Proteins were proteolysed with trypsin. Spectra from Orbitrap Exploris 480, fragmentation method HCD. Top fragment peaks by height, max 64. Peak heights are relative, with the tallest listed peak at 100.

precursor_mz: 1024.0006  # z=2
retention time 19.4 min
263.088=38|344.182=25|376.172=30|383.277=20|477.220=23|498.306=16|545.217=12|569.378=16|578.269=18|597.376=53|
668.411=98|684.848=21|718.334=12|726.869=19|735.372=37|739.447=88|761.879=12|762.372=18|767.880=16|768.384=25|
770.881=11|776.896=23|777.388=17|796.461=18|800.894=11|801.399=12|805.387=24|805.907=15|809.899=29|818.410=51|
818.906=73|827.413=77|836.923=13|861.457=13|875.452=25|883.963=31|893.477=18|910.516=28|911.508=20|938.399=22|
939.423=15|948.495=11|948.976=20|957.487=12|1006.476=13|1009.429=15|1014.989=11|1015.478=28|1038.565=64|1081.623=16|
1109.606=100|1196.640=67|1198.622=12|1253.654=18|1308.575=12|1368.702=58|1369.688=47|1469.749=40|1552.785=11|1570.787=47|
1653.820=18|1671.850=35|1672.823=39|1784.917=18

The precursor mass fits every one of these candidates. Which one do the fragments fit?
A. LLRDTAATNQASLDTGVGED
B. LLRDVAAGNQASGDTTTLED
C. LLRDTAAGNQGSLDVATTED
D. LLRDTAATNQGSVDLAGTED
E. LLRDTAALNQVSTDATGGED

The answer is B. Series b and y, matched ions: 5 for A, 25 for B, 5 for C, 5 for D and 5 for E.

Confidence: confident, 99%
What each peak is:
| m/z | ion |
|---|---|
| 1109.606 | b11 |
| 668.411 | b6 |
| 739.447 | b7 |
| 827.413 | b17-18^2 |
| 1196.640 | b12 |
| 1038.565 | b10 |
| 1368.702 | b14 |
| 597.376 | b5 |
| 1570.787 | b16 |
| 1469.749 | b15 |
| 263.088 | y2 |
| 735.372 | b15^2 |
| 1671.850 | b17 |
| 883.963 | b18-18^2 |
| 376.172 | y3 |
| 910.516 | b9 |
| 1015.478 | prec-17^2 |
| 344.182 | int(TLE) |
| 776.896 | b16-18^2 |
| 477.220 | y4 |
| 938.399 | y9 |
| 684.848 | b14^2 |
| 948.976 | b19-17^2 |
| 383.277 | b3 |
| 578.269 | y5 |
| 893.477 | b9-17 |
| 796.461 | b8 |
| 1784.917 | b18 |
| 1653.820 | b17-18 |
| 1253.654 | b13 |
| 777.388 | b16-17^2 |
| 498.306 | b4 |
| 569.378 | a5 |
| 1009.429 | y10 |
| 957.487 | b19^2 |
| 1552.785 | b16-18 |
| 1014.989 | prec-18^2 |